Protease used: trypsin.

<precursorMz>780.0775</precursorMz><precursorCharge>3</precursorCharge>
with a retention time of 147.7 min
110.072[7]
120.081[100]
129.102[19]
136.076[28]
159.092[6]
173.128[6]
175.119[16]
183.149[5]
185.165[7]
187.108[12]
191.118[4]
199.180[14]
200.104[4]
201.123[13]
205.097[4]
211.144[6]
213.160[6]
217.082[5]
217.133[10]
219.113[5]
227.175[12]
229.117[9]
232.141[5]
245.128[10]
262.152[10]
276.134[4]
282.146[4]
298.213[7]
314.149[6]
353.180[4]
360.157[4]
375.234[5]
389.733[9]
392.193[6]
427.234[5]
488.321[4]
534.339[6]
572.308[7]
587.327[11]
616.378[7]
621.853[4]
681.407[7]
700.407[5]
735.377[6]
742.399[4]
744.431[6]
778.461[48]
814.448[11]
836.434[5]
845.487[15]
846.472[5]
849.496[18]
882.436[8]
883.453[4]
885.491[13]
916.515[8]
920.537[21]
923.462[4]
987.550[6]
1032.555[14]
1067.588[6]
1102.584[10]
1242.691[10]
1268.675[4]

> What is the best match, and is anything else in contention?
LLAMMTVYFGSGFAAPFFIVR
Reliability: 99%

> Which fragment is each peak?
120.081 immonium F, 778.461 y6, 136.076 immonium Y, 920.537 y8, 849.496 y7, 175.119 y1, 199.180 a2, 201.123 internal TV, 227.175 b2, 245.128 internal PF, 217.133 internal PF-CO, 389.733 y6++, 298.213 b3, 185.165 internal IV-CO, 681.407 y5, 173.128 internal TV-CO, 534.339 y4, 213.160 internal IV, 219.113 internal FA, 205.097 internal FG, 191.118 internal FA-CO, 742.399 b7-H2O, 1268.675 y12, 276.134 internal GFA

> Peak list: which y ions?
y1, y4, y5, y6, y7, y8 and y12.

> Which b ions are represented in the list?
b2 and b3.

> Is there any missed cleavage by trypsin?
None were missed.

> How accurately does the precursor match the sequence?
We calculate m/z 780.0757, so the error is +2.3 ppm.